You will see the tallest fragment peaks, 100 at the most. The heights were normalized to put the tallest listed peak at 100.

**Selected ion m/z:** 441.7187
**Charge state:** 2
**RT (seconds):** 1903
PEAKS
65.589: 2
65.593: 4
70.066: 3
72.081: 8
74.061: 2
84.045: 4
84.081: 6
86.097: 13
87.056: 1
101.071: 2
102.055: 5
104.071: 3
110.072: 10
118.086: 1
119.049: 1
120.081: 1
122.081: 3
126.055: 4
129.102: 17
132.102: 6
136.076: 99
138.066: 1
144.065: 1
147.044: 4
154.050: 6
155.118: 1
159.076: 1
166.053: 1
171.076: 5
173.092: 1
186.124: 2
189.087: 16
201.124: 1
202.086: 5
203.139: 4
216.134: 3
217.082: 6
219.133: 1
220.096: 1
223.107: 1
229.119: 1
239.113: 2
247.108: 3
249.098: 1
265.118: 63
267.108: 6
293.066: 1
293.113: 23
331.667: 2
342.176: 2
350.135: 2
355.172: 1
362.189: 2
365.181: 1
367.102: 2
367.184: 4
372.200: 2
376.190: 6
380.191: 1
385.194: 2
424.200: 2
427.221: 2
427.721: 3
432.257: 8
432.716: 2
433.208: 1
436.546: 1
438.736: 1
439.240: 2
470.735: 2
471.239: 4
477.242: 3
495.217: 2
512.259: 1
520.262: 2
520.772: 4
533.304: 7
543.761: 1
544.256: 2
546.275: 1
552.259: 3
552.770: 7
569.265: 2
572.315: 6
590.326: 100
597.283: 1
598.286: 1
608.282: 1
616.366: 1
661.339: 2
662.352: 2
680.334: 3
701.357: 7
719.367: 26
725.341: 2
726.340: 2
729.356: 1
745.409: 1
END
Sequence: YEGTGRSL - confident
PTMs: none | Calculated monoisotopic mass: 881.4243 Da | Precursor error: -1.6 ppm | Share of listed intensity explained: 62% | Backbone bonds with an ion: 6 of 7 | Protein's organism: Homo sapiens | Precursor neutral mass: 881.423 Da
Fragment matches:
| m/z | ion |
|---|---|
| 74.061 | Imm-T |
| 84.045 | Imm-E-18 |
| 86.097 | Imm-L/I |
| 102.055 | Imm-E |
| 132.102 | y1 |
| 136.076 | Imm-Y |
| 159.076 | int GT |
| 201.124 | y2-18 |
| 219.133 | y2 |
| 265.118 | a2 |
| 293.113 | b2 |
| 350.135 | b3 |
| 372.200 | int GTGR |
| 432.257 | y4 |
| 432.716 | p-18^2 |
| 433.208 | p-17^2 |
| 533.304 | y5 |
| 572.315 | y6-18 |
| 590.326 | y6 |
| 701.357 | y7-18 |
| 719.367 | y7 |

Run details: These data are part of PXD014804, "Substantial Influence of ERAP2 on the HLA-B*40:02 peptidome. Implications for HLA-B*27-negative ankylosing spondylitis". Species: Homo sapiens. Sample details: strain: HMy2.C1R transfected with HLA-B*40:02; material: B lymphoblastoid cells; extract: HLA class I-bound peptides (W6/32 immunoaffinity, acid elution). Measurement was carried out with no protease digestion. These are HCD spectra acquired on Q Exactive.